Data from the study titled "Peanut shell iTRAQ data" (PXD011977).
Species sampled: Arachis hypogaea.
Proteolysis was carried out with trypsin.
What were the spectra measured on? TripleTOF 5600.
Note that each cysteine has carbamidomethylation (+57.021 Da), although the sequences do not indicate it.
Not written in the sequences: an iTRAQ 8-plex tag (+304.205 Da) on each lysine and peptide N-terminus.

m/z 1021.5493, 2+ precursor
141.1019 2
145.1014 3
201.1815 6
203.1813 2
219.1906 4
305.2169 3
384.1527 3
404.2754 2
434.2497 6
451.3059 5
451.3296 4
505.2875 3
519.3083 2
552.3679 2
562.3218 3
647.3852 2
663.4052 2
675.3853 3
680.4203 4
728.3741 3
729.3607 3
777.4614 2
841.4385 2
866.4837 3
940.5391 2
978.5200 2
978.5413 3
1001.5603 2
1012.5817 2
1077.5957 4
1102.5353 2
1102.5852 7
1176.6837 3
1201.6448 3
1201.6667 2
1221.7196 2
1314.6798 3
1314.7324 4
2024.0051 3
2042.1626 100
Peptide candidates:
1. EAGITMAVVADQTK (secure)
Mods: only the fixed ones; Theoretical neutral mass: 2041.1339 Da; Error: -24.4 ppm; Explained intensity: 16%; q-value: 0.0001
Fragment matches: 552.3679 is y2+; 680.4203 is y3+; 866.4837 is y5+; 434.2497 is b1+; 505.2875 is b2+; 562.3218 is b3+; 675.3853 is b4+; 978.5200 is b7+; 1077.5957 is b8+; 663.4052 is y3-NH3+; 1012.5817 is p-H2O++